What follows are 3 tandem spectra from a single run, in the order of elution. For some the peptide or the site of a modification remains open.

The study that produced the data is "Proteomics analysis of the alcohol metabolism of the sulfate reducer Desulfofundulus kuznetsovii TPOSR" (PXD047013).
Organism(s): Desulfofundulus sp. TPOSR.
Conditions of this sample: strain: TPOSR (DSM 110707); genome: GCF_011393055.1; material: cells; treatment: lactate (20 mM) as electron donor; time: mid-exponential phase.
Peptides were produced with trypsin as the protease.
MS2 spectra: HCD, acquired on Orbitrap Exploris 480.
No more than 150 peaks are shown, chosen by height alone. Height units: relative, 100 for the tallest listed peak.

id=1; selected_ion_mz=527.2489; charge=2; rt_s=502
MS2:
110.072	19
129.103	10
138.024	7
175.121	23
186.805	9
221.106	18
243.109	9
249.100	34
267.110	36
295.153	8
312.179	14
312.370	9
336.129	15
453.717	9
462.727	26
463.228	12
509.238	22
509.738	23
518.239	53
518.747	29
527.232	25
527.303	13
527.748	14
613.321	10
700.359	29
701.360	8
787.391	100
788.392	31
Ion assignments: 175.121 y1 +R; 312.179 y2 +H; 613.321 y4 +W[Oxidation]V; 700.359 y5 +S; 787.391 y6 +S; 462.727 y7 2+ +H; 267.110 b2 +EH; 295.153 y2-NH3; 453.717 y7-H2O 2+; 249.100 b2-H2O; 336.129 b3-H2O; 518.239 prec-H2O 2+; 110.072 H immonium; 463.228 y7 2+ isotope; 701.360 y5 isotope; 788.392 y6 isotope
Match: EHSSW[Oxidation]VHR
Reliability: moderate, 75%
Not ruled out: none

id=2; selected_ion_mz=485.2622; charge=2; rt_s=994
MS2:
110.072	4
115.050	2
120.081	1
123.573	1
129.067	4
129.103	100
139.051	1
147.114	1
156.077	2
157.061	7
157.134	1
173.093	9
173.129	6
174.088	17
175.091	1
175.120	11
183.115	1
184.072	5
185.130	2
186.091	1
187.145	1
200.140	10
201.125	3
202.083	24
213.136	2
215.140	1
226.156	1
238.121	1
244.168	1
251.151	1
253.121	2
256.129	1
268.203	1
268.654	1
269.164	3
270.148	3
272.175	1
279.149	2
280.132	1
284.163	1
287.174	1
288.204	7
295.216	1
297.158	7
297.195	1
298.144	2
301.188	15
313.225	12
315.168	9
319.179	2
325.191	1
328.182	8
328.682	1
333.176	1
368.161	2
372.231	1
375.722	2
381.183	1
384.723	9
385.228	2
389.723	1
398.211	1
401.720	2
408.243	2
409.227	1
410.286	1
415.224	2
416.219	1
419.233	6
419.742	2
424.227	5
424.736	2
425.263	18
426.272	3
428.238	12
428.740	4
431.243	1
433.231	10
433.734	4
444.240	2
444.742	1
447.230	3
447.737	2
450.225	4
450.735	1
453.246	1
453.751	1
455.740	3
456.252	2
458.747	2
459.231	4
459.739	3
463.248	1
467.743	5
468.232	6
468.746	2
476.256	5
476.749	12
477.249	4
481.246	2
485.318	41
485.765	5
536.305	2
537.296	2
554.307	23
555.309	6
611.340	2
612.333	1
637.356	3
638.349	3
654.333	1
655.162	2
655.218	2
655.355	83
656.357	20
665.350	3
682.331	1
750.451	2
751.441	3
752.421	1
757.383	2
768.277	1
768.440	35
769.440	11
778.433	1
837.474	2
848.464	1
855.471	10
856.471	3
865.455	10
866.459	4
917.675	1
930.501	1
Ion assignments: 175.120 y1 +R; 288.204 y2 +L; 425.263 y3 +H; 554.307 y4 +E; 655.355 y5 +T; 328.182 y5 2+; 768.440 y6 +L; 384.723 y6 2+; 855.471 y7 +S; 428.238 y7 2+; 202.083 b2 +NS; 315.168 b3 +L; 416.219 b4 +T; 268.654 y4-H2O 2+; 319.179 y5-H2O 2+; 375.722 y6-H2O 2+; 419.233 y7-H2O 2+; 184.072 b2-H2O; 297.158 b3-H2O; 298.144 b3-NH3; 174.088 a2; 287.174 a3; 476.256 prec-H2O 2+; 476.749 prec-NH3 2+; 173.129 int(SL-CO); 183.115 int(SL-H2O); 187.145 int(LT-CO); 201.125 int(SL); 215.140 int(LT); 251.151 int(HL); 368.161 int(TEH); 481.246 int(LTEH); 110.072 H immonium; 175.091 a2 isotope; 328.682 y5 2+ isotope; 385.228 y6 2+ isotope; 428.740 y7 2+ isotope; 477.249 prec-NH3 2+ isotope; 555.309 y4 isotope; 656.357 y5 isotope; 769.440 y6 isotope; 856.471 y7 isotope
Match: NSLTEHLR
Reliability: very strong, 99%
Not ruled out: none
Precursor error: +6.1 ppm; Matched intensity: 51%; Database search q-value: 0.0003

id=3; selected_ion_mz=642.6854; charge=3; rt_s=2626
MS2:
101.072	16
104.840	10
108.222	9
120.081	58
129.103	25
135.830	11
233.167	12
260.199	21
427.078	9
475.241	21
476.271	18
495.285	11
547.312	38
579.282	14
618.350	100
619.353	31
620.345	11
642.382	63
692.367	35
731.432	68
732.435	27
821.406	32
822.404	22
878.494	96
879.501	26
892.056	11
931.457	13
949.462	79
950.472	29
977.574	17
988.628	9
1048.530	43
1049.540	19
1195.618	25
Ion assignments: 260.199 y2 +LK; 476.271 y4 +SE; 547.312 y5 +A; 618.350 y6 +A; 731.432 y7 +I; 878.494 y8 +F; 977.574 y9 +V; 579.282 b5; 692.367 b6 +L; 821.406 b7 +E; 949.462 b8 +Q; 475.241 b8 2+; 1048.530 b9 +V; 1195.618 b10 +F; 129.103 y1-H2O; 931.457 b8-H2O; 101.072 Q immonium; 120.081 F immonium; 619.353 y6 isotope; 732.435 y7 isotope; 822.404 b7 isotope; 879.501 y8 isotope; 950.472 b8 isotope; 1049.540 b9 isotope
Match: KYGE[Methyl]SLEQVFIAASELK
Reliability: moderate, 75%
Not ruled out: K[Methyl]YGESLEQVFIAASELK (very weak, 10%)
Source protein: Glutamate synthase domain-containing protein 2 (SAMN02745219_02632, A0A1M6JKA8)